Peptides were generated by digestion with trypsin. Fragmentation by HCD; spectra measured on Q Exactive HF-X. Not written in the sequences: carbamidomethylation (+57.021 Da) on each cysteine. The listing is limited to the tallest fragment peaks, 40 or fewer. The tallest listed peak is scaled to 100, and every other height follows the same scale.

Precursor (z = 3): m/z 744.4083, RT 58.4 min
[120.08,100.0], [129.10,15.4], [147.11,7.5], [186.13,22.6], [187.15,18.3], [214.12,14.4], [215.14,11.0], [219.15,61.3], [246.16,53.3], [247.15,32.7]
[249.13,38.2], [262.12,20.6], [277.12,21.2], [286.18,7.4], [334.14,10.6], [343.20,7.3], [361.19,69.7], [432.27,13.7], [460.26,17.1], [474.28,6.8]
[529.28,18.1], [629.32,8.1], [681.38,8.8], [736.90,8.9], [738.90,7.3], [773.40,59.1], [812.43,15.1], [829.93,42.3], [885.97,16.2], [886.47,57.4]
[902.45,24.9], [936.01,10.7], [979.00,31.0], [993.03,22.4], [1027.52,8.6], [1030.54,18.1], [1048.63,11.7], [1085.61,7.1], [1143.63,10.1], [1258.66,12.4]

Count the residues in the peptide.
Residues: 20.

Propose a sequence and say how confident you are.
VFNVLGETIDLKEPFPADAR
Match confidence: 99%

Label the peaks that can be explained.
m/z 120.08: imm. F
m/z 186.13: int. NV-CO
m/z 187.15: int. TI-CO
m/z 214.12: int. NV
m/z 215.14: int. TI
m/z 219.15: a2
m/z 246.16: y2
m/z 247.15: b2
m/z 262.12: int. FN
m/z 361.19: b3
m/z 432.27: a4
m/z 460.26: b4
m/z 474.28: int. FNVL
m/z 529.28: y5
m/z 736.90: y13++
m/z 773.40: y7
m/z 829.93: y15++
m/z 886.47: y16++
m/z 902.45: y8
m/z 936.01: b17++
m/z 993.03: y18++
m/z 1030.54: y9
m/z 1143.63: y10
m/z 1258.66: y11

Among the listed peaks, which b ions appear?
b2, b3, b4 and b17.

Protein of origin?
ATP synthase subunit beta (atpD, A0AAW9JY46, Carnobacterium maltaromaticum), residues 99 to 118.